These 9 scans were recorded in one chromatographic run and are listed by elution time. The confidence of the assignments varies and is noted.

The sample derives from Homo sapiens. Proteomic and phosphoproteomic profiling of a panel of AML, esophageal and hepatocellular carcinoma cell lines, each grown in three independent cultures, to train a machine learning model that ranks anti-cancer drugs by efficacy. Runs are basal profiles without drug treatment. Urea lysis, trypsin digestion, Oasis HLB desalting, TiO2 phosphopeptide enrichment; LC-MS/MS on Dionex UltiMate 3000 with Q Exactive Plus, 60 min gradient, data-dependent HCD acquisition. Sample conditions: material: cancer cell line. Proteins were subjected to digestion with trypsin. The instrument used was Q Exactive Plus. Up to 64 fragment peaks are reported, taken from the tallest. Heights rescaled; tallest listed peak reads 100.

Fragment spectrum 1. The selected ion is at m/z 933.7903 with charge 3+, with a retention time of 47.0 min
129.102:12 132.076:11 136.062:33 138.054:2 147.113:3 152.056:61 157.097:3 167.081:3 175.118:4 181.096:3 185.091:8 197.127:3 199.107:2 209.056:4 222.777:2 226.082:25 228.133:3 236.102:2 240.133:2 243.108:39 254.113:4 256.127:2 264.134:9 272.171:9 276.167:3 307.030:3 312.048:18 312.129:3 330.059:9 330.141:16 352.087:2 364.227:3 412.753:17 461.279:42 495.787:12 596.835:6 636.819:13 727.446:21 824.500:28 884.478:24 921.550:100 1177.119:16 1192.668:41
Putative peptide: NQSPTEAEKPASSS(+79.97)LPSSPPPQLLTR, 0.35; else NQSPTEAEKPASS(+79.97)SLPSSPPPQLLTR, 0.25; else NQSPTEAEKPAS(+79.97)SSLPSSPPPQLLTR, 0.20; else NQSPT(+79.97)EAEKPASSSLPSSPPPQLLTR, 0.05
Neutral mass: 2798.349 Da
Peaks accounted for for the leading candidate:
921.55: y8+
461.28: y8++
1192.67: y11+
243.11: b2+
824.50: y7+
226.08: b2-NH3+
727.45: y6+
412.75: y7++
330.14: b3+
495.79: y9-H2O++
185.09: int. SP
596.84: y11++
175.12: y1+
167.08: int. SP-H2O
181.10: int. PT-H2O
276.17: y2+
312.13: b3-H2O+
364.23: y6++
157.10: int. SP-CO
256.13: int. PAS
199.11: int. PT

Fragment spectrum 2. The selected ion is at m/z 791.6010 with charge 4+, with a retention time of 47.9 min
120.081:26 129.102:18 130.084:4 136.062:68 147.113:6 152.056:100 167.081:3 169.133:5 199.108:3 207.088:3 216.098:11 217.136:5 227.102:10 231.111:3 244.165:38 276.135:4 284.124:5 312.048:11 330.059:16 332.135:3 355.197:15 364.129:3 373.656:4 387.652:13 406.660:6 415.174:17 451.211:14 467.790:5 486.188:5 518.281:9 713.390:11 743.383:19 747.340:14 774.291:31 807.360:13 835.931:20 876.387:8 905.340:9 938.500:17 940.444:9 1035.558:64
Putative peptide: unassigned
Neutral mass: 3162.375 Da

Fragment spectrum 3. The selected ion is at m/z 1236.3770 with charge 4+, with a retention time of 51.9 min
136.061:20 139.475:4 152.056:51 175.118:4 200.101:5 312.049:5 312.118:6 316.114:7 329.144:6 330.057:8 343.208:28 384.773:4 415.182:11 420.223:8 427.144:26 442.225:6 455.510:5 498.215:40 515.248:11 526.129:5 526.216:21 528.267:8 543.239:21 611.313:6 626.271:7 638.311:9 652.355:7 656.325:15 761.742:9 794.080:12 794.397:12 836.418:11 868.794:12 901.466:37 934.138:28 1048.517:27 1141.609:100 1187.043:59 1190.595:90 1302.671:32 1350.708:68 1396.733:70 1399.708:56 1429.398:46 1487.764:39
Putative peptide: unknown
Neutral mass: 4941.479 Da

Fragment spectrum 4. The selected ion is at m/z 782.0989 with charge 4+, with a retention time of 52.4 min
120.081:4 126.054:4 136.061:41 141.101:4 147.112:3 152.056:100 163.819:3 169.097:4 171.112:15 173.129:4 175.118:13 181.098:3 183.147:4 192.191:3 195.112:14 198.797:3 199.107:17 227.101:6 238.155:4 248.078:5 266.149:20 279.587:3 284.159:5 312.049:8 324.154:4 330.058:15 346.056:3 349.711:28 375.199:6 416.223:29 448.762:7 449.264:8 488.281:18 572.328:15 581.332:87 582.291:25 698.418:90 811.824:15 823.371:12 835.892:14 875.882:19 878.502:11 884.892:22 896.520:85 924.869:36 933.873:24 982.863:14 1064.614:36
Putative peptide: no reliable match
Neutral mass: 3124.366 Da

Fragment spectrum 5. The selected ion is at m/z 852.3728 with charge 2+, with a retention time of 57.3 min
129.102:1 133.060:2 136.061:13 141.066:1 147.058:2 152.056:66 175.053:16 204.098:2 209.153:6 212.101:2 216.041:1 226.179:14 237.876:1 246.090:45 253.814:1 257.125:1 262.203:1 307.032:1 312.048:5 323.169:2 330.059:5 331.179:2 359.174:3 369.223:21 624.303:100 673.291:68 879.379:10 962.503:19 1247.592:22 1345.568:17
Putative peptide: unassigned
Neutral mass: 1702.731 Da

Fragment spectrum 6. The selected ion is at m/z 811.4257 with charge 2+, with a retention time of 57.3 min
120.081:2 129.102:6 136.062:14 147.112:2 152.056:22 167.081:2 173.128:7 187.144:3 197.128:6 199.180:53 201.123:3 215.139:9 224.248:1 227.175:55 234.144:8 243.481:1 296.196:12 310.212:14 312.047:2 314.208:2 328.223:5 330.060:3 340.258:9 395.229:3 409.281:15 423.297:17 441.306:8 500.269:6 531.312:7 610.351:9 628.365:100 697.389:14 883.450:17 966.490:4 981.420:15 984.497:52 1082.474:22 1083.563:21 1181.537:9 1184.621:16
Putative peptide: TLILS(+79.97)S(+79.97)GFRLVKK, 0.55
Neutral mass: 1620.837 Da
Peaks accounted for:
1083.56: y9-H3PO4+
423.30: b4-H2O+
310.21: b3-H2O+
215.14: b2+
1181.54: y9+
441.31: b4+
197.13: b2-H2O+
129.10: y1-H2O+
328.22: b3+
187.14: a2+
147.11: y1+
120.08: F immonium

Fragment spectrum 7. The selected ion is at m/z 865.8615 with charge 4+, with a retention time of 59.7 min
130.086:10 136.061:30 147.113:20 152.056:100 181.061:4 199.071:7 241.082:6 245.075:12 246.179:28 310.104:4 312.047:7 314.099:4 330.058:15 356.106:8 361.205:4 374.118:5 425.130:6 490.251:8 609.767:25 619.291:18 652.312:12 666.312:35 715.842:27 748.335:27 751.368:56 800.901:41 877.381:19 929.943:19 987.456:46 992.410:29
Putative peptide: C(+57.02)GSGPVHIS(+79.97)GQHLVAVEEDAESEDEEEEDVK, 0.35; else C(+57.02)GSGPVHISGQHLVAVEEDAES(+79.97)EDEEEEDVK, 0.30; else C(+57.02)GS(+79.97)GPVHISGQHLVAVEEDAESEDEEEEDVK, 0.25
Neutral mass: 3459.417 Da
Peaks accounted for for the leading candidate:
992.41: y8+
246.18: y2+
748.34: y6+
147.11: y1+
877.38: y7+
619.29: y5+
130.09: y1-NH3+
490.25: y4+
356.11: int. EED-H2O
374.12: int. EED
361.21: y3+

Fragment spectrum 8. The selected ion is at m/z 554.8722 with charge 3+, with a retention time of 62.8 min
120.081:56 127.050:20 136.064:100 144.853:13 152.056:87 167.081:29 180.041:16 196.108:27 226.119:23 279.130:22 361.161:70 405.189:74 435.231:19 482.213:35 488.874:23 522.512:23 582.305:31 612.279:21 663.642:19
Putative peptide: unidentified
Neutral mass: 1661.595 Da

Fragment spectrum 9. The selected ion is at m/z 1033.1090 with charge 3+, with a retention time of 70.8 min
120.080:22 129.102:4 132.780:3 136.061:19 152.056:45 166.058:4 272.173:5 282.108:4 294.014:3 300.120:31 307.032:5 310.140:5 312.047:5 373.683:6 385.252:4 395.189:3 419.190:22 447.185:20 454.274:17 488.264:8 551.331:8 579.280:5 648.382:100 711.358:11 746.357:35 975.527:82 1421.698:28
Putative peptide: KTSFDQDS(+79.97)DVDIFPSDFPTEPPS(+79.97)LPR, 0.70; else KTS(+79.97)FDQDSDVDIFPSDFPTEPPS(+79.97)LPR, 0.10; else KT(+79.97)SFDQDSDVDIFPSDFPTEPPS(+79.97)LPR, 0.05
Neutral mass: 3096.305 Da
Peaks accounted for for the leading candidate:
648.38: y6-H3PO4+
975.53: y9-H3PO4+
746.36: y6+
300.12: int. PSD
1421.70: y13-H3PO4+
120.08: F immonium
447.19: int. FPSD
454.27: y4-H3PO4+
711.36: y13-H3PO4++
551.33: y5-H3PO4+
488.26: y9-H3PO4++
373.68: y6++
579.28: b5+
272.17: y2+
385.25: y3+
282.11: int. PSD-H2O